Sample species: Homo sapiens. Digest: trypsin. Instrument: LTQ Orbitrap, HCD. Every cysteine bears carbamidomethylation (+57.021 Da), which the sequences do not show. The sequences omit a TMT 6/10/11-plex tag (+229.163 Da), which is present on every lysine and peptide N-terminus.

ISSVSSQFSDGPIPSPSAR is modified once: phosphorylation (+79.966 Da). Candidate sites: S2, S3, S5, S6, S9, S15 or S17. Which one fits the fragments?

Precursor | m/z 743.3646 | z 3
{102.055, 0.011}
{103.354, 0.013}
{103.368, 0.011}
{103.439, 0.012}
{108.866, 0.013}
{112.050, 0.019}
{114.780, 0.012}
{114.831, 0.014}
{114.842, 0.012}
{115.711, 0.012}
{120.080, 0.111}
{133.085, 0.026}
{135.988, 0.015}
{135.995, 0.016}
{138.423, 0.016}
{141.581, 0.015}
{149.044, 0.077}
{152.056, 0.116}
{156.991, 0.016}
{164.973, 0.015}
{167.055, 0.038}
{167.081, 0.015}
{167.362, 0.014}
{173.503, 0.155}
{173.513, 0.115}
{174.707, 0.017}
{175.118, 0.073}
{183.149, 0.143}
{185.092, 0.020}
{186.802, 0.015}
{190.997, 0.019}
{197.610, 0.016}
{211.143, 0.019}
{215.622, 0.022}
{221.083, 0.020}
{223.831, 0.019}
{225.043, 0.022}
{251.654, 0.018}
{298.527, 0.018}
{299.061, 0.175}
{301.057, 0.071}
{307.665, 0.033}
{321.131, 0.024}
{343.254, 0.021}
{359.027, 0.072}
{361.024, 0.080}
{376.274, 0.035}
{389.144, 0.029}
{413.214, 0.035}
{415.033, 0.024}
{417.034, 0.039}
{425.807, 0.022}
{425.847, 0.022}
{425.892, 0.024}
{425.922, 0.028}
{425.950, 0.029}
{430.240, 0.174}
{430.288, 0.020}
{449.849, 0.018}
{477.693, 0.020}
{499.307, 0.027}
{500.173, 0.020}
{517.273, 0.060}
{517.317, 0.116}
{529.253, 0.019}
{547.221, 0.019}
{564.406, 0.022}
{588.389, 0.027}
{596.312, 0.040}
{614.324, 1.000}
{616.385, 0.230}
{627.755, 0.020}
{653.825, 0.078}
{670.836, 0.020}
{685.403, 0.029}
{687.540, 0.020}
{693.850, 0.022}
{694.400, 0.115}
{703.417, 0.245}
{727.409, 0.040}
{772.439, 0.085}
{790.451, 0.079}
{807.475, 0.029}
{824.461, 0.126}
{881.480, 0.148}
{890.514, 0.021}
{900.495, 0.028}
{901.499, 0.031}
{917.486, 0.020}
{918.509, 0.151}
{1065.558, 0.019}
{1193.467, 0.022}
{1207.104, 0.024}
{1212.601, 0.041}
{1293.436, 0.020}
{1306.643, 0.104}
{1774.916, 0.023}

Checked against b6 at 790.451 and b7 at 918.509: S9 fits, no fit for S6. Evidence: b5 at 703.417, b6 at 790.451 and b7 at 918.509. Fits S9. Does not fit S5. There is a fit between b4 at 616.385, b5 at 703.417 and b7 at 918.509 and S9, and none between b4 at 616.385, b5 at 703.417 and b7 at 918.509 and S3. The modification is placed on S9, which gives ISSVSSQFS(+79.97)DGPIPSPSAR.

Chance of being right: 99%
Peak assignments: imm(F) at 120.080 | internal PS-H2O at 167.081 | y1 at 175.118 | internal PI-CO at 183.149 | internal PS at 185.092 | internal PI at 211.143 | y4 2+ at 215.622 | y6 2+ at 307.665 | b1 at 343.254 | y4-NH3 at 413.214 | y4 at 430.240 | b2 at 430.288 | b3-H2O at 499.307 | y5 at 517.273 | b3 at 517.317 | a4 at 588.389 | y6-H2O at 596.312 | y6 at 614.324 | b4 at 616.385 | y13-H3PO4 2+ at 670.836 | b5-H2O at 685.403 | b5 at 703.417 | y7 at 727.409 | b6-H2O at 772.439 | b6 at 790.451 | y8 at 824.461 | y9 at 881.480 | a7 at 890.514 | b7-H2O at 900.495 | b7-H2O isotope at 901.499 | b7 at 918.509 | y12-H3PO4 at 1212.601 | b11-H3PO4 at 1306.643